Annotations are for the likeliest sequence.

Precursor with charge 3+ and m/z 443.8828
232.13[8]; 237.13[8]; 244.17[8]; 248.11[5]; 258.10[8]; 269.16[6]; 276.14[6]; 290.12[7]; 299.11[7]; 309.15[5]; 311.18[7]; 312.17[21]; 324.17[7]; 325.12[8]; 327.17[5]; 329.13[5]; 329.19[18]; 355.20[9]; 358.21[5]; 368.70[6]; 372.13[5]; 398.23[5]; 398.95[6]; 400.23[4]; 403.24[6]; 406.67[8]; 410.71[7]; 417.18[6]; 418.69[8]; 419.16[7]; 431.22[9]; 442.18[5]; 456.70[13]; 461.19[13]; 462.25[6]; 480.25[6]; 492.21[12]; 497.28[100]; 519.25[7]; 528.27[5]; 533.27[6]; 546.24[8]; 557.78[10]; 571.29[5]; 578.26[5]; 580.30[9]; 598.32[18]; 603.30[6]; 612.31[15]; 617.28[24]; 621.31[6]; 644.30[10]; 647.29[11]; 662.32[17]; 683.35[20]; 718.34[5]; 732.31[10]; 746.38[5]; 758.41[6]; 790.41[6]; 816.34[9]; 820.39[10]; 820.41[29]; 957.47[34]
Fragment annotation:
| m/z | ion |
|---|---|
| 662.32 | y5 |
| 417.18 | y7-NH3++ |
| 480.25 | b4 |
| 462.25 | b4-H2O |
| 578.26 | b10++ |
| 248.11 | b2-H2O |
Best match: HQTLMGNPEFR
Confidence: 85%
Modifications: none; Molecular formula: C57H88N18O17S; Precursor error: -2.2 ppm; Share of listed intensity explained: 7%; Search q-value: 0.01; Protein match: Endoglucanase H (CCNA_02137, A0A0H3C9N9); Position in protein: 449-459; Protein's organism: Caulobacter vibrioides
Probable second peptide in the scan: TNGVHHADPAPGR/3 at m/z 443.55, with y5 497.28, y6 612.31, y8 820.41, y9 957.47

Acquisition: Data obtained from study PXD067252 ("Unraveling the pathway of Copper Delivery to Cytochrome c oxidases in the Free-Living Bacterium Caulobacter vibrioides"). Biological source: Caulobacter vibrioides NA1000. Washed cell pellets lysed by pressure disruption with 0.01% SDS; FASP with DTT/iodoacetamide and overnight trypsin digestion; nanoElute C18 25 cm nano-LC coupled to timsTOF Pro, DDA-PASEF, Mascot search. Protease for the digest: trypsin. Acquired on timsTOF Pro.